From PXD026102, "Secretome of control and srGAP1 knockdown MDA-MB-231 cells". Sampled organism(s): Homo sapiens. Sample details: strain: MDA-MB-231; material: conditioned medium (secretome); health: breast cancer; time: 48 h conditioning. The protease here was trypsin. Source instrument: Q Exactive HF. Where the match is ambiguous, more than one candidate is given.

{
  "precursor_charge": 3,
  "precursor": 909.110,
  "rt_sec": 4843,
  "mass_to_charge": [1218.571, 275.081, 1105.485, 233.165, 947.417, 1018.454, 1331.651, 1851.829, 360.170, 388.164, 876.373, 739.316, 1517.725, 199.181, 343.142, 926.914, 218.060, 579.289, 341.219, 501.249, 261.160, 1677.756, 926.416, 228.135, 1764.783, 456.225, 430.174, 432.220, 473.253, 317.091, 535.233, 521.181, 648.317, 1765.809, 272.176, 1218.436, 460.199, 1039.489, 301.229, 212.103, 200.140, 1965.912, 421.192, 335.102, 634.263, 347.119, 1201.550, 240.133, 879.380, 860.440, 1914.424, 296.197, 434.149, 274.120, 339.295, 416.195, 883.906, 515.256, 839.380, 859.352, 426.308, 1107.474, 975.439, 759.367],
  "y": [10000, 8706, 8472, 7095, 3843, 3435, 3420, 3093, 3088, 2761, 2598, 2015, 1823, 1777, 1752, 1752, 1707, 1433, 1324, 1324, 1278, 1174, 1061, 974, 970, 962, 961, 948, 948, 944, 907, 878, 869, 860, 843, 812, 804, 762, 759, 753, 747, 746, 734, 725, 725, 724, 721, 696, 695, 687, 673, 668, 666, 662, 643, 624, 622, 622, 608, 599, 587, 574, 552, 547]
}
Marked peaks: y3 +QER 432.220, y4 +F 579.289, y5 +C(cam) 739.316, y6 +H 876.373, y7 +A 947.417, y8 +A 1018.454, y9 +S 1105.485, y10 +L 1218.571, y11 +I 1331.651, y12 +W 1517.725, y12^2+ 759.367, y13 +C(cam) 1677.756, y13^2+ 839.380, y14 +S 1764.783, y15 +S 1851.829, y15^2+ 926.416, y17^2+ +LI 1039.489, b2 +FL 261.160, b3 +C(cam) 421.192, b5 +GG 535.233, b6 +I 648.317, y6-NH3 859.352, y6-NH3^2+ 430.174, y10-NH3 1201.550, b4-H2O 460.199, a2 233.165, int. C(cam)G 218.060, int. GGI 228.135, int. LC(cam) 274.120, int. C(cam)GG 275.081, int. SSC(cam)-H2O 317.091, int. SSC(cam) 335.102, int. GGIL 341.219, int. C(cam)W 347.119, int. LC(cam)GG 388.164, int. SC(cam)W 434.149, int. SSC(cam)W 521.181, y15^2+ 13C 926.914
Proposed sequence: FLC(cam)GGILISSC(cam)WILSAAHC(cam)FQER, firm, 99%
Calculated mass: 2724.2975 Da; Matched intensity: 78%; Cleavages seen: 17 of 22; Source protein: Tissue-type plasminogen activator (PLAT, P00750); Measured neutral mass: 2724.308 Da; Residues the ladder does not order: F1-L2, Q21-R23